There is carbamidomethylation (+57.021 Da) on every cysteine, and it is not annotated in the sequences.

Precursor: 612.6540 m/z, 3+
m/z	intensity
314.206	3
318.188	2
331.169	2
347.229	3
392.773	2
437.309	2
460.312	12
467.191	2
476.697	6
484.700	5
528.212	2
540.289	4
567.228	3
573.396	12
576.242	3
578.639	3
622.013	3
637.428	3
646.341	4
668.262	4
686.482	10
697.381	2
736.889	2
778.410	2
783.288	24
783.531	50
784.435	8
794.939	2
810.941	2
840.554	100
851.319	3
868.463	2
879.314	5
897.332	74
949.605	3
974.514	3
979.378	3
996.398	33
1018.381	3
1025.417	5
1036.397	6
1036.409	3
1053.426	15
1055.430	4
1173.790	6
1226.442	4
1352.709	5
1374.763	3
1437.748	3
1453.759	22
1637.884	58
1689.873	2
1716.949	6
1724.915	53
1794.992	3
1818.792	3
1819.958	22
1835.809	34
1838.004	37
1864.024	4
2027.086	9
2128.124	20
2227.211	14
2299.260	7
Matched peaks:
internal IK[Lactyl]: 314.206
y2: 347.229
internal PLII: 437.309
y3: 460.312
b11-NH3 2+: 567.228
y4: 573.396
internal PLIIK[Lactyl]: 637.428
b6: 668.262
y5: 686.482
b7: 783.288
y6: 783.531
y7: 840.554
b8-H2O: 879.314
b8: 897.332
b9-NH3: 979.378
b9: 996.398
b10-NH3: 1036.397
b10: 1053.426
Proposed peptides:
- HNEETGDNVGPLIIK[Lactyl]K, probability 75%
- HNEETGDNVGPLIIKK[Lactyl], probability 15%
Positional isomers that this scan does not fully resolve.
From protein: CDGSH iron-sulfur domain-containing protein 1 (Cisd1, Q91WS0); Organism: Mus musculus

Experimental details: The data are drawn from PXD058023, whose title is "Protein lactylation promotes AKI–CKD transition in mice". Sample organism: Mus musculus. Experimental condition: material: kidney. The peptides come from proteins digested with trypsin. Mass spectrometer used: timsTOF Pro. Processing: isotope clusters collapsed and converted to charge 1; other peaks left as measured.